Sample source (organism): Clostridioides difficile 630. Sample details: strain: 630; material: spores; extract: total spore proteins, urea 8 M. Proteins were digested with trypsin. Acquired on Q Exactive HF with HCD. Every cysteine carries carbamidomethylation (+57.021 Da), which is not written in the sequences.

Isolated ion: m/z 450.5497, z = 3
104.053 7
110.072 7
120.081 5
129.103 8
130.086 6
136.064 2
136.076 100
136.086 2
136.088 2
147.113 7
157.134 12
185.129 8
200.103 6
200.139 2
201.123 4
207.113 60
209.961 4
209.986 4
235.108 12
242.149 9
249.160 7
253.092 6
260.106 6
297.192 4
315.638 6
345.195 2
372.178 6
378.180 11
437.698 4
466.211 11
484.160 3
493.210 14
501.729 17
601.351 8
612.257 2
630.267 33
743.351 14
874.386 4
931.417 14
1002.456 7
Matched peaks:
y1 +K 147.113
y3 +CA 378.180
y4 +D 493.210
y5 +H 630.267
y5^2 315.638
y6 +I 743.351
y6^2 372.178
y7 +M 874.386
y7^2 437.698
y8 +G 931.417
y8^2 466.211
y9 +A 1002.456
y9^2 501.729
b2 +AY 235.108
y1-H2O 129.103
y1-NH3 130.086
y2-H2O 200.139
y2-NH3 201.123
y5-H2O 612.257
a2 207.113
LA-CO internal 157.134
LA internal 185.129
LAG internal 242.149
HD internal 253.092
AGM internal 260.106
HDCA internal 484.160
imm(M) 104.053
imm(H) 110.072
imm(Y) 136.076
Shortlist:
#1 AYLAGMIHDCAK | secure, 99%
Formula: C58H92N16O17S2; Monoisotopic mass: 1348.6268 Da; Mass error: +0.4 ppm; Share of listed intensity explained: 90%; Bond coverage: 9 of 11; Protein match: bis(5'-nucleosyl)-tetraphosphatase (symmetrical) (CD630_25230, Q182K9); Residues: 43-54; Protein's organism: Clostridioides difficile; Measured neutral mass: 1348.627 Da; Stretches of unproven order: A1-Y2, C10-A11